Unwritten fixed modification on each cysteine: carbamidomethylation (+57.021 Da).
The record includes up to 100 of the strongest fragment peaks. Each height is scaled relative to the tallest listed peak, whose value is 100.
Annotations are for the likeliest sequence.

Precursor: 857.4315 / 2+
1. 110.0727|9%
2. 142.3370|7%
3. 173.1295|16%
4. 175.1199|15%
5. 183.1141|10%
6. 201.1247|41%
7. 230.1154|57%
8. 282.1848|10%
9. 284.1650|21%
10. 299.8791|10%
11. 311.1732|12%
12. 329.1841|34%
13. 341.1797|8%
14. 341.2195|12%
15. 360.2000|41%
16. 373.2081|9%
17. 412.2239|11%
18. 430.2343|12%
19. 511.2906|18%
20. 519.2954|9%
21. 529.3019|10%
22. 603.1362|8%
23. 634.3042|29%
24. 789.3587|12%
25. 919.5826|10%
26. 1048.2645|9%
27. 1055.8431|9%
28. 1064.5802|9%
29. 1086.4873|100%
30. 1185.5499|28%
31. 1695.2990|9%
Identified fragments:
  173.1295 a2
  175.1199 y1
  183.1141 b2-18
  201.1247 b2
  230.1154 TQ internal
  284.1650 b3-18
  311.1732 VTQ-18 internal
  329.1841 VTQ internal
  360.2000 y3
  412.2239 b4-18
  430.2343 b4
  511.2906 b5-18
  529.3019 b5
  634.3042 y12-17^2
  789.3587 y7
  1086.4873 y10
  1185.5499 y11
Possible identities:
- TVTQVVPAEGQEN(+0.98)GQR - fairly confident
Modifications: deamidation on N13
Monoisotopic mass: 1712.8329 Da
Mass error: +9.0 ppm
Matched intensity: 79%
Source protein: Apoptotic chromatin condensation inducer in the nucleus (ACIN1, Q9UKV3)
Observed mass: 1712.848 Da
Residues whose order the peaks leave open: T1-V2, T3-Q4, P7-E9, G10-N13, G14-Q15

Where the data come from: The sample was taken from Homo sapiens. Sample conditions: material: cell line. Digestion was done with trypsin. Fragmentation used: HCD.